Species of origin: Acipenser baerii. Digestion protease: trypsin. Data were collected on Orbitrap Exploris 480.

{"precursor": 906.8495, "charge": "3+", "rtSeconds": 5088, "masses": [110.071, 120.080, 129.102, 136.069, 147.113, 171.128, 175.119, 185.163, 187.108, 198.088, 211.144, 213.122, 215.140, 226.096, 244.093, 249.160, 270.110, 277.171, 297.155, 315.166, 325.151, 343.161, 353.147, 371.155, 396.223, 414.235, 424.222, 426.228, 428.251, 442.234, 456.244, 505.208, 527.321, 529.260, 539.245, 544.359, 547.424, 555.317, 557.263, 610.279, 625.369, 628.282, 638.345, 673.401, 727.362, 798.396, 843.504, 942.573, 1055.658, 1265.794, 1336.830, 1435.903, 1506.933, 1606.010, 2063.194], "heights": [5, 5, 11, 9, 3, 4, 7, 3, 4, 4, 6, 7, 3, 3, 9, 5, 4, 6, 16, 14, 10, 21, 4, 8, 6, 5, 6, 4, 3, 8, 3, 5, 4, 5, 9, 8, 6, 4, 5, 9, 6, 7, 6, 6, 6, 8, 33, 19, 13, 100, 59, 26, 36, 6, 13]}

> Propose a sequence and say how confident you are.
EGGVVLTPDGTSVAVAPLLVGIEAGLKR
Assignment confidence: almost certain, 99%
Also possible: none close

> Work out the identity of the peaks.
{"y1+": 175.119, "int. SV": 187.108, "int. PL": 211.144, "int. LT": 215.140, "b3+": 244.093, "int. PDG": 270.110, "a4+": 315.166, "b4-H2O+": 325.151, "b4+": 343.161, "int. TPDG": 371.155, "a5+": 414.235, "b5-H2O+": 424.222, "b5+": 442.234, "a6+": 527.321, "y5+": 544.359, "b6+": 555.317, "b7-H2O+": 638.345, "y6+": 673.401, "y8+": 843.504, "y9+": 942.573, "y10+": 1055.658, "y12+": 1265.794, "y13+": 1336.830, "y14+": 1435.903, "y15+": 1506.933, "y16+": 1606.010, "y21+": 2063.194}

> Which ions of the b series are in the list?
b3, b4, b5 and b6.

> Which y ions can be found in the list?
y1, y5, y6, y8, y9, y10, y12, y13, y14, y15, y16 and y21.

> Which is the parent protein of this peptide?
N-acetylmuramoyl-L-alanine amidase (AOXY_G29207, A0AAD8FSC7, Acipenser oxyrinchus), residues 571 to 598; it is shared, with other genes numbering 2.